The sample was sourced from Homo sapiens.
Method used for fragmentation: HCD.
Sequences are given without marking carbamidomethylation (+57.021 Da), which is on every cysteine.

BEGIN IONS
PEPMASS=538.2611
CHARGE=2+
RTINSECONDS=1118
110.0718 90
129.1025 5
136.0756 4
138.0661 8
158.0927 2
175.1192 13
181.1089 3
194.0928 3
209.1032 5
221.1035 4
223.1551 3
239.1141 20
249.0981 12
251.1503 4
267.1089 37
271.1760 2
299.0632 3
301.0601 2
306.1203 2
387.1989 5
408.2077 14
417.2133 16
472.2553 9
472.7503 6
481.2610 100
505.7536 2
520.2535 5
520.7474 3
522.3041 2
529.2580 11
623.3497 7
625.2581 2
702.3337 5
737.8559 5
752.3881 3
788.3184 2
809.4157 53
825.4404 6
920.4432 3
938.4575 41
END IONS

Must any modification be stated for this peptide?
No, none to report.

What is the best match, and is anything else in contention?
HEGETAYIR
Match probability: 0.99

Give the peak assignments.
- y1, 175.1192
- y4, 522.3041
- y5, 623.3497
- y6, 752.3881
- y7, 809.4157
- y8, 938.4575
- b2, 267.1089
- b6, 625.2581
- b7, 788.3184
- y1-NH3, 158.0927
- y2-NH3, 271.1760
- y8-H2O, 920.4432
- b2-H2O, 249.0981
- b3-H2O, 306.1203
- a2, 239.1141
- parent-H2O++, 529.2580
- imm H, 110.0718
- imm Y, 136.0756